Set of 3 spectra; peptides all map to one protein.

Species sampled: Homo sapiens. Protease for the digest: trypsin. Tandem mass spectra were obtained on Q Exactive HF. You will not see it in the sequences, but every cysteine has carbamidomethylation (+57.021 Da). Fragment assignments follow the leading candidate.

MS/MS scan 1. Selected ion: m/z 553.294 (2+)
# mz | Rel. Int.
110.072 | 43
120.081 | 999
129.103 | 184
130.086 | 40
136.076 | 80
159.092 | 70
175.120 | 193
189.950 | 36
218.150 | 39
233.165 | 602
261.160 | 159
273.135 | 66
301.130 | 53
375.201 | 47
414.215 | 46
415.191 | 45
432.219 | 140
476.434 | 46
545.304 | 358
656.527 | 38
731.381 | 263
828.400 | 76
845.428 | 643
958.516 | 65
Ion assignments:
120.08 imm. F
159.09 imm. W
175.12 y(1)+
233.17 a(2)+
261.16 b(2)+
273.14 int(NW-CO)
301.13 int(NW)
375.20 b(3)+
414.22 y(3)-H2O+
415.19 y(3)-NH3+
432.22 y(3)+
545.30 y(4)+
731.38 y(5)+
828.40 y(6)-NH3+
845.43 y(6)+
958.52 y(7)+
Leading candidate: FLNWIQER [99%]

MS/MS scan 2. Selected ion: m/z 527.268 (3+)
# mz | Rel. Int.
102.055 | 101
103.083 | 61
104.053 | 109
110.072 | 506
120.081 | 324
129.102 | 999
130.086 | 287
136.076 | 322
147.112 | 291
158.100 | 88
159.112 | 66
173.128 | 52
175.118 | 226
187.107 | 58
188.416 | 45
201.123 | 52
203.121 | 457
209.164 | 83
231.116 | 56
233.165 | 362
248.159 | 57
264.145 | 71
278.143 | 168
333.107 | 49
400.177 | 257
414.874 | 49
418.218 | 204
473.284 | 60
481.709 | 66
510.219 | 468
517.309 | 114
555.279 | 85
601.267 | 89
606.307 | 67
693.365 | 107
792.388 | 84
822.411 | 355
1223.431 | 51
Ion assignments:
102.06 imm. E
110.07 imm. H
120.08 imm. F
129.10 y(1)-H2O+
130.09 y(1)-NH3+
136.08 imm. Y
147.11 y(1)+
173.13 int(LS-CO)
201.12 int(LS)
248.16 y(2)+
278.14 b(4)++
400.18 b(6)++
418.22 b(3)+
481.71 b(7)++
510.22 b(8)++
555.28 b(4)+
601.27 b(10)-H2O++
Leading candidate: RFNHEDYGLSITK [99%]

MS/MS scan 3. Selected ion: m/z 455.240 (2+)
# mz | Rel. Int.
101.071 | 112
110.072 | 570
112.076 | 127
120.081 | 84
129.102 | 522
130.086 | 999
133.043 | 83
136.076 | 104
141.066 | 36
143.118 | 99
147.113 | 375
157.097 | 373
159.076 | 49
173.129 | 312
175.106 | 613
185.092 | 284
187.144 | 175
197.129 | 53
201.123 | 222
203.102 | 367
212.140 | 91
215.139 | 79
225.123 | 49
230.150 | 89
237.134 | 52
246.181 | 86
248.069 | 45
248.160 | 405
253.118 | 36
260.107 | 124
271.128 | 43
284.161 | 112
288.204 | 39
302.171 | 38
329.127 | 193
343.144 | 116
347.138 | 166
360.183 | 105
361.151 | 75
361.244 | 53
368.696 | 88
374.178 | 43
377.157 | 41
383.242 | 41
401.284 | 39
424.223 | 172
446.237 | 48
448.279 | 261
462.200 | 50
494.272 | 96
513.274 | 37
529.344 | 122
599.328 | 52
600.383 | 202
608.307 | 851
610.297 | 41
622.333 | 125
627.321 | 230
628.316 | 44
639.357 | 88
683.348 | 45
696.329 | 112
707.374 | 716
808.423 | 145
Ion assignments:
129.10 y(1)-H2O+
130.09 y(1)-NH3+
133.04 imm. C(cam)
147.11 y(1)+
173.13 int(TV-CO)
175.11 a(2)+
185.09 b(2)-H2O+
187.14 int(IT-CO)
197.13 int(IT-H2O)
201.12 int(TV)
203.10 b(2)+
215.14 int(IT)
230.15 y(2)-H2O+
248.07 int(CS)
248.16 y(2)+
260.11 int(VC)
284.16 b(3)-H2O+
302.17 b(3)+
329.13 int(VCS-H2O)
343.14 int(TVC-H2O)
347.14 int(VCS)
361.15 int(TVC)
361.24 y(3)+
446.24 precursor-H2O++
448.28 y(4)+
462.20 b(4)+
608.31 y(5)+
707.37 y(6)+
808.42 y(7)+
Leading candidate: TTVCSITK [99%]
Probable co-eluting peptide: RLENNHAQLLR (3+, m/z 455.26): y(2)+ 288.20, y(3)+ 401.28, b(4)+ 513.27, y(4)+ 529.34, y(5)+ 600.38, b(5)+ 627.32

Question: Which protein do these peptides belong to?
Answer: Dimethylaniline monooxygenase [N-oxide-forming] 4 (FMO4, P31512).

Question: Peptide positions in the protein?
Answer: TTVCSITK (108-115), FLNWIQER (251-258), RFNHEDYGLSITK (263-275).

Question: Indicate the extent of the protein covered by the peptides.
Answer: A total of 29 of 558 residues (5%).